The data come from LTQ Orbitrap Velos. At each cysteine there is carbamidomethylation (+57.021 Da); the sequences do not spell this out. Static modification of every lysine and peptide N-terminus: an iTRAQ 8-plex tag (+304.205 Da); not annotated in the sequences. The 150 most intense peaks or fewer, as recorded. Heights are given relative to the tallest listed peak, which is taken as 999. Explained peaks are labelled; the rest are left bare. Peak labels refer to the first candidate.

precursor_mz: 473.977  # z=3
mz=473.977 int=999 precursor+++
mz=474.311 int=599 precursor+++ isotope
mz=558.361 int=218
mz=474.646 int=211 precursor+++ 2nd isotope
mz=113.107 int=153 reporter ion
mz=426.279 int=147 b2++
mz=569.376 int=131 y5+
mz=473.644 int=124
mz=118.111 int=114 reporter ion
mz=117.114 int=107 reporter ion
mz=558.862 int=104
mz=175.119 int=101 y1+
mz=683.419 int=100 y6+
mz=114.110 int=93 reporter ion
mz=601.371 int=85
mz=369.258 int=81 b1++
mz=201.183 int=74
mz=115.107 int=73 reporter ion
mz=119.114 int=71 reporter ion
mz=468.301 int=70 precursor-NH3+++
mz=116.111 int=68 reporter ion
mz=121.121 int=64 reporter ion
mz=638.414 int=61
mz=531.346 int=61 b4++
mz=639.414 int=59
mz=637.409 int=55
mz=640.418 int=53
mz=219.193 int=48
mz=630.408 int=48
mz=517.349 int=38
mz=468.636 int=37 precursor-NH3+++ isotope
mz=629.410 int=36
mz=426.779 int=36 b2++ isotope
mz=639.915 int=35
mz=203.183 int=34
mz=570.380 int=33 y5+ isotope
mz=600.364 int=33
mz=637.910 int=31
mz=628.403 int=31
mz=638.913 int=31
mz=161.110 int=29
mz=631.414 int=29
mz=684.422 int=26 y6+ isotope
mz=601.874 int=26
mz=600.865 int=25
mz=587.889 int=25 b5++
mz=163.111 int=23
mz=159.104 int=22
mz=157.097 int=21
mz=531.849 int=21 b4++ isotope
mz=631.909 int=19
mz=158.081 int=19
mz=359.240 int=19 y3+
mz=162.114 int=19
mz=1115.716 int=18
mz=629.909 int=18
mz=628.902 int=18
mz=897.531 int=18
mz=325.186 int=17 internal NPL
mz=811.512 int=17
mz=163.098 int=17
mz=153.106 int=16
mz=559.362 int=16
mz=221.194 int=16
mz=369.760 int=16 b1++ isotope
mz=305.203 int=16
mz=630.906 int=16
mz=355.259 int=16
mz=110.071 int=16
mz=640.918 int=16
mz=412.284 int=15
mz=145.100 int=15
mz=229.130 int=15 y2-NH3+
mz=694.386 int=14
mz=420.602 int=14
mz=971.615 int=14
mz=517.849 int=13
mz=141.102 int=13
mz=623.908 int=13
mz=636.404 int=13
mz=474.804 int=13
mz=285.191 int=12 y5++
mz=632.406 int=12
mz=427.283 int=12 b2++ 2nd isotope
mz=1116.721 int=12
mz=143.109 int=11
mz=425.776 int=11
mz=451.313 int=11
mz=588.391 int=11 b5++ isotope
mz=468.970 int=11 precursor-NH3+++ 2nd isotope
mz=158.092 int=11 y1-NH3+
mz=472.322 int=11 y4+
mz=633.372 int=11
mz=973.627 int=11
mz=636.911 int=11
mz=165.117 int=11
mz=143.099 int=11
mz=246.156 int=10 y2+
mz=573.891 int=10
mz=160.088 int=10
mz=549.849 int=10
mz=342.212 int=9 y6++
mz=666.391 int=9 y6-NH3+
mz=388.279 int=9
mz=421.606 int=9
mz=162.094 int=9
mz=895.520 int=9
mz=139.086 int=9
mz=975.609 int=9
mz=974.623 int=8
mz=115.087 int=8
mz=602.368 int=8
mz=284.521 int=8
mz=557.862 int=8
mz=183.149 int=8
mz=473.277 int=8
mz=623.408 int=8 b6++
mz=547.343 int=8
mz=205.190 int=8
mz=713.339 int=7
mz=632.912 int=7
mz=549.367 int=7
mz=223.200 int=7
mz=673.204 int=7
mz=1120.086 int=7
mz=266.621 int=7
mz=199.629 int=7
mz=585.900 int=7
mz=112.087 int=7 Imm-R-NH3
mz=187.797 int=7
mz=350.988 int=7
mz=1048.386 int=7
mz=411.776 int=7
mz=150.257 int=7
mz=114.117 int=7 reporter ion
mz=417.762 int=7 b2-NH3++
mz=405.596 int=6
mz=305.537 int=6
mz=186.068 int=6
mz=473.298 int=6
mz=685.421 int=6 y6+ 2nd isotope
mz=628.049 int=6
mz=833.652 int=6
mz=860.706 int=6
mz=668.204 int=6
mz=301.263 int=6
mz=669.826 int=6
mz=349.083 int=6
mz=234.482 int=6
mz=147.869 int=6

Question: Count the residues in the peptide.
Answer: Its length is 7 residues.

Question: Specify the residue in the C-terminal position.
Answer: Arginine (R).

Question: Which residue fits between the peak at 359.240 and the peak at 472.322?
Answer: Gap: 113.082 | Match: leucine or isoleucine (L/I) | Residue mass: 113.084

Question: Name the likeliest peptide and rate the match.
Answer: KNPLLAR 99%

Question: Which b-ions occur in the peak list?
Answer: b1, b2, b4, b5 and b6.

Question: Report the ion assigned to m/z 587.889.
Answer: m/z 587.889, ion b5++, the first 5 residues (KNPLL), charge 2+.

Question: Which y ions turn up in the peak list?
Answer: y1, y2, y3, y4, y5 and y6.